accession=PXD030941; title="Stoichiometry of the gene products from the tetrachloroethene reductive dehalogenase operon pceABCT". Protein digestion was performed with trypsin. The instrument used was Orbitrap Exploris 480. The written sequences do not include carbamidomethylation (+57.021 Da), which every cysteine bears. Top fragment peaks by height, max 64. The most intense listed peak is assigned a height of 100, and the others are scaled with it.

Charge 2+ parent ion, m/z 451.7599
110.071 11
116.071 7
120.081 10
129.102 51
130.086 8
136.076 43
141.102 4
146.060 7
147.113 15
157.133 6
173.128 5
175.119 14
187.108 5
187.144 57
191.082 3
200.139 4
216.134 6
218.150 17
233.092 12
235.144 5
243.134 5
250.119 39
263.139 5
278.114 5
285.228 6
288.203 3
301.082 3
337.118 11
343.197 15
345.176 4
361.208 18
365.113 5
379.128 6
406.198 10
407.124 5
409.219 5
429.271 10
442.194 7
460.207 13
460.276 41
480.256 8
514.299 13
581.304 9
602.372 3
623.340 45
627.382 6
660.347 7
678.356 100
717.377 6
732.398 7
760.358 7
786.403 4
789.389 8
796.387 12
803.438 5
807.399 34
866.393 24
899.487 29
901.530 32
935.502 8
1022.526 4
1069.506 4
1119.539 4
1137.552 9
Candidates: {"M[+15.9949]KIPELR": "probable"}
Mods: oxidation on M1 | Intensity explained: 4% | Cleavages seen: 4 of 6 | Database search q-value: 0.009
Annotated peaks:
110.071 11 unassigned
116.071 7 unassigned
120.081 10 unassigned
129.102 51 unassigned
130.086 8 unassigned
136.076 43 unassigned
141.102 4 unassigned
146.060 7 unassigned
147.113 15 unassigned
157.133 6 unassigned
173.128 5 unassigned
175.119 14 y1
187.108 5 unassigned
187.144 57 unassigned
191.082 3 unassigned
200.139 4 unassigned
216.134 6 unassigned
218.150 17 unassigned
233.092 12 unassigned
235.144 5 unassigned
243.134 5 unassigned
250.119 39 unassigned
263.139 5 unassigned
278.114 5 unassigned
285.228 6 unassigned
288.203 3 y2
301.082 3 unassigned
337.118 11 unassigned
343.197 15 unassigned
345.176 4 unassigned
361.208 18 unassigned
365.113 5 unassigned
379.128 6 unassigned
406.198 10 unassigned
407.124 5 unassigned
409.219 5 unassigned
429.271 10 unassigned
442.194 7 unassigned
460.207 13 unassigned
460.276 41 unassigned
480.256 8 unassigned
514.299 13 y4
581.304 9 unassigned
602.372 3 unassigned
623.340 45 unassigned
627.382 6 y5
660.347 7 unassigned
678.356 100 unassigned
717.377 6 unassigned
732.398 7 unassigned
760.358 7 unassigned
786.403 4 unassigned
789.389 8 unassigned
796.387 12 unassigned
803.438 5 unassigned
807.399 34 unassigned
866.393 24 unassigned
899.487 29 unassigned
901.530 32 unassigned
935.502 8 unassigned
1022.526 4 unassigned
1069.506 4 unassigned
1119.539 4 unassigned
1137.552 9 unassigned